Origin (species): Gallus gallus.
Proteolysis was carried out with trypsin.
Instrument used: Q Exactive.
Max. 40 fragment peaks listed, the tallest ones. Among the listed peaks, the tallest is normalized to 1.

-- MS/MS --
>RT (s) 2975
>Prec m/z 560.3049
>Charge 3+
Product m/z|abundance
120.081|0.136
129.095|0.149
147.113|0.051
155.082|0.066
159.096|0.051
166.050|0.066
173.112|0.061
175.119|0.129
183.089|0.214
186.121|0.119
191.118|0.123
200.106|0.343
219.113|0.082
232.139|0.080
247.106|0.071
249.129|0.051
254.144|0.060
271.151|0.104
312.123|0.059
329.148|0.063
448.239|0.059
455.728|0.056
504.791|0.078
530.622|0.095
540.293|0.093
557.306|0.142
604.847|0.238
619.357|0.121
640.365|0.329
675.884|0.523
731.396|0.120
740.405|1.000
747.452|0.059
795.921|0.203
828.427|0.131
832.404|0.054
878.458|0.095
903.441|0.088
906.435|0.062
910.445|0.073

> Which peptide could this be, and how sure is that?
AQEAASLIAQRPGNPR
Chance of being right: 99%
Lower-ranked matches: none

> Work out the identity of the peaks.
175.119  y1 +R
540.293  y5
448.239  y8^2 +AQR
504.791  y9^2 +I
604.847  y11^2 +SL
640.365  y12^2 +A
675.884  y13^2 +A
740.405  y14^2 +E
200.106  b2 +AQ
329.148  b3 +E
878.458  y8-NH3
731.396  y14-H2O^2
795.921  y15-NH3^2
312.123  b3-NH3
155.082  PG internal

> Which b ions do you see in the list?
b2 and b3.

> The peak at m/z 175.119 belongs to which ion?
The peak at m/z 175.119 is the ion y1, which here means the last residue (R), charge 1+.